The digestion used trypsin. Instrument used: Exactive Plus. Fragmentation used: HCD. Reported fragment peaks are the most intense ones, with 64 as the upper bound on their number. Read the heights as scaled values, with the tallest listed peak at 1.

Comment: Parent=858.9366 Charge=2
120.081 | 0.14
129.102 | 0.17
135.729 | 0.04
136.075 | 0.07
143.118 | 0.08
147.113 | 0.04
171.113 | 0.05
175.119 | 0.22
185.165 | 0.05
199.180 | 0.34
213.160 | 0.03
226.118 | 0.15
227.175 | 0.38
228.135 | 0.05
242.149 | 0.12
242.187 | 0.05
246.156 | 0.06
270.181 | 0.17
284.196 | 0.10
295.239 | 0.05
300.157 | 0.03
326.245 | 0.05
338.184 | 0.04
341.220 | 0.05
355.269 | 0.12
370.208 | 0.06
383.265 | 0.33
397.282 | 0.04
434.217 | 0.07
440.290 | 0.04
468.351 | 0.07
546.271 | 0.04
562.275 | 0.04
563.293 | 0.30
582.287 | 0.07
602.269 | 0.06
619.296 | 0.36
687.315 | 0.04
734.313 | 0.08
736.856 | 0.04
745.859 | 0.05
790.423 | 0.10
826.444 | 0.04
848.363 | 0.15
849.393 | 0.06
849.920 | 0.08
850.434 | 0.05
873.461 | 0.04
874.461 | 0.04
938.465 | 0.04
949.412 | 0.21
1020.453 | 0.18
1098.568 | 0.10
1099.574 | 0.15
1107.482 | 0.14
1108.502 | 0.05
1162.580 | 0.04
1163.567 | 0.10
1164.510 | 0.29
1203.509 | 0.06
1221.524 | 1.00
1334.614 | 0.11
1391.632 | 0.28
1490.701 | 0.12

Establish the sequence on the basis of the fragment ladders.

The precursor appears at m/z 858.9366 with charge 2+; its neutral mass is 1715.859 Da.

Start at 19.018 (water plus a proton) and follow the y series from the C-terminus:
y1 175.119: +156.101 = R
y2 246.156: +71.037 = A
y4 434.217: +188.061 = a gap that may be G + M, or S + T (this step gives no order)
y ion 562.275: +128.058 = a gap that may be Q, or A + G (this step gives no order)
y ion 619.296: +57.021 = G
y ion 848.363: +229.067 = a gap that may be D + N (this step gives no order)
y ion 949.412: +101.049 = T
y ion 1020.453: +71.041 = A
y ion 1107.482: +87.029 = S
y ion 1164.510: +57.028 = G
y ion 1221.524: +57.014 = G
y ion 1334.614: +113.090 = L/I
y ion 1391.632: +57.018 = G
y ion 1490.701: +99.069 = V
What remains between the final y ion and the whole peptide (MH+)? 226.16 = perhaps L/I + L/I

b-ion series, N-terminus onward, starting at 1.007 (a proton):
b2 227.175: +226.168 = perhaps L/I + L/I
b3 326.245: +99.070 = V
b4 383.265: +57.020 = G
b ion 1098.568: +715.303 = a gap, left open

Combined: [226.168 Da]VGLGGSAT[229.067 Da]G[128.058 Da][188.061 Da]AR. These steps give only the mass of each gap. L stands for leucine or isoleucine, which have the same mass.

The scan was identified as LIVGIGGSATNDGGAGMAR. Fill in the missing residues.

226.168 = LI (calculated 226.168)
229.067 = ND (calculated 229.070)
128.058 = GA (calculated 128.059)
188.061 = GM (calculated 188.062)
Whole peptide: calculated 1715.862 Da, measured 1715.859.

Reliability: 0.99
Ions assigned:
m/z 143.118: int(GI-CO)
m/z 171.113: int(GI)
m/z 175.119: y1
m/z 185.165: int(IV-CO)
m/z 199.180: a2
m/z 213.160: int(IV)
m/z 227.175: b2
m/z 228.135: int(GIG)
m/z 246.156: y2
m/z 270.181: int(IVG)
m/z 326.245: b3
m/z 355.269: a4
m/z 383.265: b4
m/z 434.217: y4
m/z 562.275: y6
m/z 602.269: y7-NH3
m/z 619.296: y7
m/z 687.315: y16-H2O^2
m/z 736.856: y17-H2O^2
m/z 745.859: y17^2
m/z 848.363: y9
m/z 949.412: y10
m/z 1020.453: y11
m/z 1098.568: b12
m/z 1107.482: y12
m/z 1164.510: y13
m/z 1203.509: y14-H2O
m/z 1221.524: y14
m/z 1334.614: y15
m/z 1391.632: y16
m/z 1490.701: y17